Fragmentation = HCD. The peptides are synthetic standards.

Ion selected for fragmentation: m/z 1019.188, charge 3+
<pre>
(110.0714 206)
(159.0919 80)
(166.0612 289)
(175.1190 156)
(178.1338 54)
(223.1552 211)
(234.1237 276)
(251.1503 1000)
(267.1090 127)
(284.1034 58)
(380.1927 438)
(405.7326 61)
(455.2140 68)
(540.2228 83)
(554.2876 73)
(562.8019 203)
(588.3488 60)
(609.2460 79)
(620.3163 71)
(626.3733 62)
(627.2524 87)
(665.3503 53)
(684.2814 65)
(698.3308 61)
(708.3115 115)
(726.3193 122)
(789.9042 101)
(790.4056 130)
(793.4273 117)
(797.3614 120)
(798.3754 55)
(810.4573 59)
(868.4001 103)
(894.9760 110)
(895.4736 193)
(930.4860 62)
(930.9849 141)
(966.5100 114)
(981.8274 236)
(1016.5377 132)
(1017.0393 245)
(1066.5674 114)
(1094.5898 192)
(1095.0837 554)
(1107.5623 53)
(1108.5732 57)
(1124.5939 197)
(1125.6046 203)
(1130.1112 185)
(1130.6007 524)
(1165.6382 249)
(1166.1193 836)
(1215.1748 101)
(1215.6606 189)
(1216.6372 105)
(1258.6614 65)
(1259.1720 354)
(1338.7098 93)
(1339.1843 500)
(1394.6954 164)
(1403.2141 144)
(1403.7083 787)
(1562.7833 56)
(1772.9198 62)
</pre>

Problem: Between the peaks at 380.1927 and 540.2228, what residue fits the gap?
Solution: The match is cysteine (C) with carbamidomethylation: gap 160.0301, residue mass 160.0306.

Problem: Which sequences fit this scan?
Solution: LHEC[+57.0215]SVAAGVTAAPLPLEDQWPSPPTRR (99%)

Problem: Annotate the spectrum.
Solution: 175.1190: y1; 626.3733: y5; 810.4573: y7; 405.7326: y7^2; 1124.5939: y9; 562.8019: y9^2; 620.3163: y10^2; 789.9042: y13^2; 894.9760: y15^2; 930.4860: y16^2; 1016.5377: y18^2; 1094.5898: y20^2; 1130.1112: y21^2; 1258.6614: y24^2; 1403.2141: y26^2; 251.1503: b2; 380.1927: b3; 540.2228: b4; 627.2524: b5; 726.3193: b6; 797.3614: b7; 868.4001: b8; 793.4273: y7-17; 1107.5623: y9-17; 554.2876: y9-17^2; 1394.6954: y26-17^2; 609.2460: b5-18; 708.3115: b6-18; 223.1552: a2; 698.3308: a6; 267.1090: internal HE; 455.2140: internal PLED; 665.3503: internal PLPLED; 110.0714: immonium H; 159.0919: immonium W; 790.4056: y13^2 isotope; 895.4736: y15^2 isotope; 1017.0393: y18^2 isotope; 1108.5732: y9-17 isotope; 1125.6046: y9 isotope

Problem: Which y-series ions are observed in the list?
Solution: y1, y5, y7, y9, y10, y13, y15, y16, y18, y20, y21, y24 and y26.

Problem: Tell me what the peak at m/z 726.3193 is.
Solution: At m/z 726.3193: b6, corresponding to the first 6 residues (LHECSV), charge 1+.

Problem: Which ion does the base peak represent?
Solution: For m/z 251.1503, the assignment is b2: the first 2 residues (LH), charge 1+.

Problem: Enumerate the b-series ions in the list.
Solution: b2, b3, b4, b5, b6, b7 and b8.